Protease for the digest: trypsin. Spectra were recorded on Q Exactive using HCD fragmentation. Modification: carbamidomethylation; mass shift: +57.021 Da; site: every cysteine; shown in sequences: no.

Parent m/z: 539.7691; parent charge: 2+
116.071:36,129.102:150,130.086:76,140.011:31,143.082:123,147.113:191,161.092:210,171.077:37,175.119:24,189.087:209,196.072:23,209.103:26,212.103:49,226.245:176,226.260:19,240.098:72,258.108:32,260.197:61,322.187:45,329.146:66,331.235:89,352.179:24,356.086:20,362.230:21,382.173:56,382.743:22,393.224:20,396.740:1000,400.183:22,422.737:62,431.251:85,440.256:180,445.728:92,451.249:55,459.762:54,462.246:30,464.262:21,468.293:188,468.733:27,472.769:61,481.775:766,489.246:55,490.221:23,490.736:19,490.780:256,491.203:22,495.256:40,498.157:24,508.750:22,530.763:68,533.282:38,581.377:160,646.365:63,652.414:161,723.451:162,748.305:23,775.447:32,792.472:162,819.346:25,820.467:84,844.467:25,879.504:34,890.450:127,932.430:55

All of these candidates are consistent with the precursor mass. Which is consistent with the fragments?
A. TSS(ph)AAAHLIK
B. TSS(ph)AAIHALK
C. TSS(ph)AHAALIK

Answer: B
How many b and y ions match? 14 for A, 17 for B and 12 for C.

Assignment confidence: secure, 99%
Assigned peaks: y1-H2O (129.102); y1-NH3 (130.086); internal AA (143.082); y1 (147.113); a2 (161.092); b2-H2O (171.077); b2 (189.087); internal HA (209.103); b3-H3PO4 (258.108); y2 (260.197); internal AIH (322.187); b4-H3PO4 (329.146); y3 (331.235); b3 (356.086); y7 2+ (362.230); internal AAIH (393.224); y8-H3PO4 2+ (396.740); b5-H3PO4 (400.183); y9-H3PO4 2+ (440.256); y8 2+ (445.728); y4 (468.293); y9 2+ (489.246); precursor-H3PO4 2+ (490.780); b5 (498.157); precursor-H2O 2+ (530.763); y5 (581.377); y6 (652.414); y7 (723.451); b7 (748.305); y8-H3PO4 (792.472); b8 (819.346); y9-H3PO4 (879.504); y8 (890.450); b9 (932.430)